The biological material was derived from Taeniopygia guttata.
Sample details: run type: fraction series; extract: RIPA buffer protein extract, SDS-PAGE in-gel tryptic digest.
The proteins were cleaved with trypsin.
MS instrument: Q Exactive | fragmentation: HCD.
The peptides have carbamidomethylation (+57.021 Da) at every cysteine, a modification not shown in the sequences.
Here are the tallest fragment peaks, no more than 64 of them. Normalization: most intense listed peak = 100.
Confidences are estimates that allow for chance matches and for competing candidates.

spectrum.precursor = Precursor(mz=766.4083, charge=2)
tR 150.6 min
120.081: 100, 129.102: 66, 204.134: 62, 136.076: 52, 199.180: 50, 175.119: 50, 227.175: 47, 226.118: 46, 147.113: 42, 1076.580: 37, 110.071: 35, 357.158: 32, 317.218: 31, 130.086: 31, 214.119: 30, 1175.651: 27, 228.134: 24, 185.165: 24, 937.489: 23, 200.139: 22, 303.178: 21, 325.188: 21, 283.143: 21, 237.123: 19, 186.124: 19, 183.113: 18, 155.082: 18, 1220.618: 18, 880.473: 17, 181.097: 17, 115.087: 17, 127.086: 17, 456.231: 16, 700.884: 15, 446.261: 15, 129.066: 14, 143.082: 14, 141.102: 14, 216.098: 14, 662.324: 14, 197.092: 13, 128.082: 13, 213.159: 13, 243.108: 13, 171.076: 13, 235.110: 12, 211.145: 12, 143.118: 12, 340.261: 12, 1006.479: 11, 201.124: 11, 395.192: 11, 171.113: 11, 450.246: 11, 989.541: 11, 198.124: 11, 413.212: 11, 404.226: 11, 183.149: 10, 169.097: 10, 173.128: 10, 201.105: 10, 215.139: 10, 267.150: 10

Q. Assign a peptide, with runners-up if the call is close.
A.
- MPQVSTDTLLEIGK: near certain

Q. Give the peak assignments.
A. 147.113 [y1 +K], 204.134 [y2 +G], 317.218 [y3 +I], 446.261 [y4 +E], 989.541 [y9], 1076.580 [y10 +S], 1175.651 [y11 +V], 700.884 [y13(2+) +PQ], 357.158 [b3 +MPQ], 456.231 [b4 +V], 129.102 [y1-H2O], 130.086 [y1-NH3], 186.124 [y2-H2O], 201.105 [a2], 325.188 [int(PQV)]